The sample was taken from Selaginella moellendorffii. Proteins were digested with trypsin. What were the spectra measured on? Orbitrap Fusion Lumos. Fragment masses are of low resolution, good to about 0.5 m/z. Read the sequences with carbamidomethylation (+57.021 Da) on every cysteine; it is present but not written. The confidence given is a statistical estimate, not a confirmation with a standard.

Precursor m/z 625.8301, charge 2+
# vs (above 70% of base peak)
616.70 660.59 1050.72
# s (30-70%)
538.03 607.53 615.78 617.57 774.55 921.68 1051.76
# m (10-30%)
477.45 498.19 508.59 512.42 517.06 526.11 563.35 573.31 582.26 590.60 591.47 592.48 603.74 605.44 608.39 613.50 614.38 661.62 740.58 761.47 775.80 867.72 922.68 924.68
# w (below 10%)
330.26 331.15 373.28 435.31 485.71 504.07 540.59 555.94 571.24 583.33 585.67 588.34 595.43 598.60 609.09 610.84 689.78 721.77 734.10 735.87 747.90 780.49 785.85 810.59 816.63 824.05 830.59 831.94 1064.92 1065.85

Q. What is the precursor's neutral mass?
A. Multiplying (m/z − 1.00728) by 2 gives a neutral mass of 1249.646 Da.

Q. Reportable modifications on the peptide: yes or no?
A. Negative.

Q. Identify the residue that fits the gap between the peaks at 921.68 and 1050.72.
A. They sit 129.04 apart, and that matches glutamate (E) (residue mass 129.04).

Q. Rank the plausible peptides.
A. TVEFNPQFLR - 0.99

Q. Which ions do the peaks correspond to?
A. 616.70 (precursor-18^2) | 660.59 (y5) | 1050.72 (y8) | 921.68 (y7) | 1051.76 (y8+i) | 774.55 (y6) | 526.11 (y8^2) | 591.47 (b5) | 477.45 (b4) | 661.62 (y5+i) | 922.68 (y7+i) | 330.26 (b3) | 435.31 (y3) | 816.63 (b7)

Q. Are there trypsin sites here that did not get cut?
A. There are none.

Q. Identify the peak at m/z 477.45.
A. The ion b4 accounts for m/z 477.45: the first 4 residues (TVEF), charge 1+.

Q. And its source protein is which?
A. Trm112p-like protein (SELMODRAFT_438712, D8QYX8), residues 33 to 42.